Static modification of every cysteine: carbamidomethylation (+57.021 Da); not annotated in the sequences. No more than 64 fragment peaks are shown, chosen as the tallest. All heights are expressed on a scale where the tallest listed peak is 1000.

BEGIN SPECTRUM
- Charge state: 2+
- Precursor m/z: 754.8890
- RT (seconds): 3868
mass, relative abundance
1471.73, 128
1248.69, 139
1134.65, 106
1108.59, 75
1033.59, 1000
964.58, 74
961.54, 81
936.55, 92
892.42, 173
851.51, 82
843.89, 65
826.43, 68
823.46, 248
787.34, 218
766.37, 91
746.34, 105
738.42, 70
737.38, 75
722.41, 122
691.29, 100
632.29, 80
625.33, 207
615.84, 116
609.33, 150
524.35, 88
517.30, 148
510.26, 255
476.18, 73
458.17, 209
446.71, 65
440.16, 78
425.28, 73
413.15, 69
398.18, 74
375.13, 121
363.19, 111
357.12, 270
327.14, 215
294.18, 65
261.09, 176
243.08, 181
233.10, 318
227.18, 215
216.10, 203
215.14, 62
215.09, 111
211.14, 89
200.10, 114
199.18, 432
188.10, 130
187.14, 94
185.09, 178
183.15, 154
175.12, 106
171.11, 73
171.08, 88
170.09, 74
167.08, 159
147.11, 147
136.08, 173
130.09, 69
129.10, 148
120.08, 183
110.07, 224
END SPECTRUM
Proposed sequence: EMNTPLTLVFSEK, probability 0.99
Mods: none
Chemical formula: C67H109N15O22S
Precursor mass error: +2.8 ppm
Matched intensity: 56%
Cleavages seen: 10 of 12
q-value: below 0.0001
Measured neutral mass: 1507.763 Da
Residues whose order the peaks leave open: E1-M2, S11-E12
Identified fragments:
| m/z | ion |
|---|---|
| 147.11 | y1 |
| 363.19 | y3 |
| 510.26 | y4 |
| 609.33 | y5 |
| 722.41 | y6 |
| 823.46 | y7 |
| 936.55 | y8 |
| 1033.59 | y9 |
| 517.30 | y9 2+ |
| 1134.65 | y10 |
| 1248.69 | y11 |
| 261.09 | b2 |
| 375.13 | b3 |
| 476.18 | b4 |
| 129.10 | y1-H2O |
| 130.09 | y1-NH3 |
| 615.84 | y11-H2O 2+ |
| 243.08 | b2-H2O |
| 357.12 | b3-H2O |
| 458.17 | b4-H2O |
| 233.10 | a2 |
| 183.15 | internal-PL-CO |
| 187.14 | internal-LT-CO |
| 188.10 | internal-NT-CO |
| 211.14 | internal-PL |
| 215.14 | internal-LT |
| 216.10 | internal-NT |
| 425.28 | internal-PLTL |
| 524.35 | internal-PLTLV |
| 120.08 | imm. F |

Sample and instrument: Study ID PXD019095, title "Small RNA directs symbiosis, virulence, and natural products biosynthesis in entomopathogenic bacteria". Taxonomy: Photorhabdus laumondii. The digestion used trypsin. Recorded on Q Exactive.